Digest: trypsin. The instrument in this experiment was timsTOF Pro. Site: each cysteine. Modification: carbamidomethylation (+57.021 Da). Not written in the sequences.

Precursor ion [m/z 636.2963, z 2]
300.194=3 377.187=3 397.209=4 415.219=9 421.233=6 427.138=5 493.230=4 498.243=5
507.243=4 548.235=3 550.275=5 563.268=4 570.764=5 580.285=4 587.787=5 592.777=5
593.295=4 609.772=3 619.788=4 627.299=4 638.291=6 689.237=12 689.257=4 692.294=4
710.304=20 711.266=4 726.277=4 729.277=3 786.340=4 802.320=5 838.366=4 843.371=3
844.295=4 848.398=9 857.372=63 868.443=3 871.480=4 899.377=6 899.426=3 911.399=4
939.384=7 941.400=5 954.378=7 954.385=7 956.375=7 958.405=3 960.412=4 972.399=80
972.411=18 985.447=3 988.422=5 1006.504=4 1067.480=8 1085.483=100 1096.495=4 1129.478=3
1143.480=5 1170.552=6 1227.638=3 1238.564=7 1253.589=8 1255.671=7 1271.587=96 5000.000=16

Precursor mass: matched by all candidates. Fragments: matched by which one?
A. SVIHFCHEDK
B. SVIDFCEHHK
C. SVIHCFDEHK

SVIDFCEHHK, labeled B. Ion types: b and y; matched: 4 for A, 10 for B and 5 for C.

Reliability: confident
Assignments: 300.194 is b(3)+; 397.209 is b(4)-H2O+; 415.219 is b(4)+; 421.233 is y(3)+; 427.138 is internal-CEH; 550.275 is y(4)+; 592.777 is y(9)++; 627.299 is parent-H2O++; 692.294 is y(5)-H2O+; 710.304 is y(5)+; 857.372 is y(6)+; 954.385 is y(7)-H2O+; 972.399 is y(7)+; 988.422 is b(8)+; 1067.480 is y(8)-H2O+; 1085.483 is y(8)+; 1271.587 is parent+